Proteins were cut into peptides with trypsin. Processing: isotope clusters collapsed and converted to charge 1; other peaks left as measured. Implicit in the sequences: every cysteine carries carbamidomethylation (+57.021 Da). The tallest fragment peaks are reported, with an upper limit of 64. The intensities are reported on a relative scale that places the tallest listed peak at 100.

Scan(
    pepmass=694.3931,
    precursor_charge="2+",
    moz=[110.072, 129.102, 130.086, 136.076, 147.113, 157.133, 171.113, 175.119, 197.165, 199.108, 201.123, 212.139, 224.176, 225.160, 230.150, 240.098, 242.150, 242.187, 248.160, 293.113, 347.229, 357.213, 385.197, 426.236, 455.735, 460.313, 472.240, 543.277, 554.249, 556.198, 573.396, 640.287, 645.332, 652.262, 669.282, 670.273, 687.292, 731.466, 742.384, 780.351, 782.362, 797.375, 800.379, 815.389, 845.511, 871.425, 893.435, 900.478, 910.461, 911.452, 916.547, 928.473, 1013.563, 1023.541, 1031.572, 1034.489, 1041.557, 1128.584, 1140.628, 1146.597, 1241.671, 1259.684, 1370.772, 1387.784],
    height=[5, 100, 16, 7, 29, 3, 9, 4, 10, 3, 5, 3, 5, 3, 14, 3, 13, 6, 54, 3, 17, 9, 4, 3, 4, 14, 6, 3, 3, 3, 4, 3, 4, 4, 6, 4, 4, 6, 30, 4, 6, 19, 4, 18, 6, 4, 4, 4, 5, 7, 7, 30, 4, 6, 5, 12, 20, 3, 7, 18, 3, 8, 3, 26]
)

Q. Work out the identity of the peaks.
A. 147.11 y1, 248.16 y2, 347.23 y3, 460.31 y4, 573.40 y5, 731.47 y7, 845.51 y8, 916.55 y9, 1031.57 y10, 1146.60 y11, 1259.68 y12, 242.19 b2, 357.21 b3, 472.24 b4, 543.28 b5, 815.39 b8, 928.47 b9, 1041.56 b10, 1140.63 b11, 1241.67 b12, 129.10 y1-H2O, 130.09 y1-NH3, 230.15 y2-H2O, 1013.56 y10-H2O, 1128.58 y11-H2O, 224.18 b2-H2O, 225.16 b2-NH3, 640.29 b6-NH3, 797.38 b8-H2O, 910.46 b9-H2O, 911.45 b9-NH3, 455.74 b9-H2O++, 1023.54 b10-H2O, 900.48 a9, 1387.78 parent, 201.12 internal VT

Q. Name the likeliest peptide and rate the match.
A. KLDDANGTILVTK (near certain, 99%)

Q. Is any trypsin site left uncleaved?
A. Yes: after K1 (1 in all).

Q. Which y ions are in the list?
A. y1, y2, y3, y4, y5, y7, y8, y9, y10, y11 and y12.

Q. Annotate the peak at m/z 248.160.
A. It is y2 at m/z 248.160: the last 2 residues (TK), charge 1+.